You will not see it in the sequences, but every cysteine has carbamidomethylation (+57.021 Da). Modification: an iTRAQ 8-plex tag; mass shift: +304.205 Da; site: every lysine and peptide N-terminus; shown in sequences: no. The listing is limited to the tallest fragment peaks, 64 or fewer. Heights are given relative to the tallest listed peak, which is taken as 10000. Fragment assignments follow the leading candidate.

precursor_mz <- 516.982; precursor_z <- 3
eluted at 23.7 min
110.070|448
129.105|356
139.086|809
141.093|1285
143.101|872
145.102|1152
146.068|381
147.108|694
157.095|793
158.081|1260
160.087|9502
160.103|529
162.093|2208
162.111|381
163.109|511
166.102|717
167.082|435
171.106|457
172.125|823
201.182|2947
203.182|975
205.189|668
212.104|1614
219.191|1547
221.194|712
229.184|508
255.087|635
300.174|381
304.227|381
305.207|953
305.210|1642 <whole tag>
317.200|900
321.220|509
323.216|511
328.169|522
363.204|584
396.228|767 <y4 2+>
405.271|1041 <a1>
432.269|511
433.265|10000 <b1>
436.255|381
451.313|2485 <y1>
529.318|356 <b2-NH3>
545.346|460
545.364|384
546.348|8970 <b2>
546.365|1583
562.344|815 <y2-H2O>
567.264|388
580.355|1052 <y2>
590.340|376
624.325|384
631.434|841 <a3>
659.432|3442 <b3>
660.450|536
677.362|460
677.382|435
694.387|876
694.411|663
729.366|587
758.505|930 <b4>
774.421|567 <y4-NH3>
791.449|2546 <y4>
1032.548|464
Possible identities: {"QLIVPNEK": "90%"}
Mods: only the fixed ones; Elemental formula: C56[13C]14H121N17[15N]2O19; Explained intensity: 43%; Bonds covered: 6 of 7; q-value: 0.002; Protein match: AP-3 complex subunit beta-1 (Ap3b1, Q9Z1T1); Protein's organism: Mus musculus; Observed mass: 1547.924 Da; Order not fixed by the main ion series: P5-N6

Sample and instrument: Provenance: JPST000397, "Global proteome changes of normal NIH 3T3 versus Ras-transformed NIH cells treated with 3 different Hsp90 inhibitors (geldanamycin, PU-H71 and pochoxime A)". The sample was prepared from Mus musculus. Recorded for this sample: material: cultured fibroblast cells; time: 24 h treatment; medium: DMEM with 10% fetal bovine serum; mixed in run: normal NIH-3T3 and Ras-transformed NIH-3T3 cells treated with vehicle (DMSO), geldanamycin, PU-H71 or pochoxime A. The protein sample was treated with trypsin for digestion. Acquisition instrument: TripleTOF 5600.